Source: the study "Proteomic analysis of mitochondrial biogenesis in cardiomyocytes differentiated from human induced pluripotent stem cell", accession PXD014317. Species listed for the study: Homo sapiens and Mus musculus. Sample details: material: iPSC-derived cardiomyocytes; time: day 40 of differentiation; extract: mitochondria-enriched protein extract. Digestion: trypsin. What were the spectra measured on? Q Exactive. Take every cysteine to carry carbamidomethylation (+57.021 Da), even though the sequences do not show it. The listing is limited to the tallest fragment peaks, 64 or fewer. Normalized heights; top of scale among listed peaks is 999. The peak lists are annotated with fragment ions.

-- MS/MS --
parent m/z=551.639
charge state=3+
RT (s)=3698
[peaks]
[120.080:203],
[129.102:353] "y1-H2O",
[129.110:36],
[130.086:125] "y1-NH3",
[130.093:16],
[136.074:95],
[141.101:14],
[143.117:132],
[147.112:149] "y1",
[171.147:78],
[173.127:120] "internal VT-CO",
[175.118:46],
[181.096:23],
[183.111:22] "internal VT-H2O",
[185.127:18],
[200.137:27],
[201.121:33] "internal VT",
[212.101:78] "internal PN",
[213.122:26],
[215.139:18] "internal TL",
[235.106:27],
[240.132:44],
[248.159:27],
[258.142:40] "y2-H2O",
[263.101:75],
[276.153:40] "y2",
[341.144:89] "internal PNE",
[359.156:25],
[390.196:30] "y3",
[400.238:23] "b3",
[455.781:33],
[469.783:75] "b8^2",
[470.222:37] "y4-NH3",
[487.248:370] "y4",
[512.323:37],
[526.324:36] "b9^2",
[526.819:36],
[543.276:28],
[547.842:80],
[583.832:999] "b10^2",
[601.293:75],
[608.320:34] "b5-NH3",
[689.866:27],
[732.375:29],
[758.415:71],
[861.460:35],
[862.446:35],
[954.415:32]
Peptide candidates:
#1 SRRPQVTLLDPNEK - 0.99
Modifications: none
Elemental formula: C70H121N23O23
Monoisotopic mass: 1651.9006 Da
Intensity explained: 65%
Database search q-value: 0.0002
Protein match: NADH-cytochrome b5 reductase 1 (CYB5R1, Q9UHQ9)
Location: 33-46
Species: Homo sapiens
Residues whose order the peaks leave open: S1-R3, P4-L8